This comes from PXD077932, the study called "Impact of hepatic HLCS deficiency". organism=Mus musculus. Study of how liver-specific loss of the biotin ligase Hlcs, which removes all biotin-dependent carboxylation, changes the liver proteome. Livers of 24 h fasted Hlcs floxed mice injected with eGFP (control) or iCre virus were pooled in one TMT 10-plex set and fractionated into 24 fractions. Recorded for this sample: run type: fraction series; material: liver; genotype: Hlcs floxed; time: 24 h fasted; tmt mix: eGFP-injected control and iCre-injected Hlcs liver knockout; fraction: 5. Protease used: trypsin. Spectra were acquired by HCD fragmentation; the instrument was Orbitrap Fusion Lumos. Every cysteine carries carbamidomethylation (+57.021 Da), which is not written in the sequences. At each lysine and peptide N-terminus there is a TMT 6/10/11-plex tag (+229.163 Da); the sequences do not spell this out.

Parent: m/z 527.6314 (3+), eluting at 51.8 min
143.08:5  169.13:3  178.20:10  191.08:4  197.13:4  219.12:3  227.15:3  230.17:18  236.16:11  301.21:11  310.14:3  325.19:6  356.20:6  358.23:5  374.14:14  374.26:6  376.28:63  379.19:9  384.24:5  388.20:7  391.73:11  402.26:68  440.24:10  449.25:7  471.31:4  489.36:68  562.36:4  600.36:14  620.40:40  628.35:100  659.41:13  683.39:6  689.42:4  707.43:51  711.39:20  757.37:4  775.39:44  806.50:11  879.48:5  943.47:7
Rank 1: ATPEM(ox)VSMLK
Reliability: confident
Formula: C63[13C]8H123N13[15N]2O20S2 | Calculated monoisotopic mass: 1579.8719 Da | Share of listed intensity explained: 80% | Bonds covered: 8 of 9 | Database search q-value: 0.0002 | Species: Mus musculus
Peak identities: 230.17 (tag ion) | 301.21 (b1) | 374.14 (internal PEM(ox)) | 374.26 (a2) | 376.28 (y1) | 384.24 (b2-H2O) | 402.26 (b2) | 471.31 (a3) | 489.36 (y2) | 600.36 (a4) | 620.40 (y3) | 628.35 (b4) | 689.42 (y4-H2O) | 707.43 (y4) | 711.39 (b5-CH4SO) | 757.37 (b5-H2O) | 775.39 (b5) | 806.50 (y5) | 943.47 (b7-H2O)